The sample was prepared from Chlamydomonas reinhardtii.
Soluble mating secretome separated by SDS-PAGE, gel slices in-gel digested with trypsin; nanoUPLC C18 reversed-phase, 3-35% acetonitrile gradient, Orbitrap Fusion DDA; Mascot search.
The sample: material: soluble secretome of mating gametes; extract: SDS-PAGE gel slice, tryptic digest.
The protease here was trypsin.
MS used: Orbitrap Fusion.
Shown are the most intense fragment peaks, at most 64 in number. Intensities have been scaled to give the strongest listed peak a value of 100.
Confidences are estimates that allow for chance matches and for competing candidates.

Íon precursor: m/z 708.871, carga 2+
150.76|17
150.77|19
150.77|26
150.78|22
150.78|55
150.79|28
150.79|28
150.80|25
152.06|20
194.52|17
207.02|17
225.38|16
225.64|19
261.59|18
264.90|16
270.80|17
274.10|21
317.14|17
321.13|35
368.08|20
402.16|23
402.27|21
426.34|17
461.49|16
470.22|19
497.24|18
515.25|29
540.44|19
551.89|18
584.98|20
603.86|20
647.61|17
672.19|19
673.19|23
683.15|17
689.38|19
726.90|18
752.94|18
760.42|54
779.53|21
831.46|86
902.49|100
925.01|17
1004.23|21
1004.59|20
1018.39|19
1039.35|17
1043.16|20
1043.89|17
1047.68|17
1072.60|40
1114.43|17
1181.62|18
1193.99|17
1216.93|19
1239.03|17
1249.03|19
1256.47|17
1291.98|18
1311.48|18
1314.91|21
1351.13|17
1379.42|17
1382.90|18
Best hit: ASDAGLAAATADAIAK (0.99)
Mods: none
Molecular formula: C59H101N17O23
Share of listed intensity explained: 28%
Neutral mass: 1415.727 Da
Peak annotations:
b3 274.10
b5 402.16
y4 402.27
b6-H2O 497.24
b6 515.25
y7 689.38
y8 760.42
y9 831.46
y10 902.49
y12 1072.60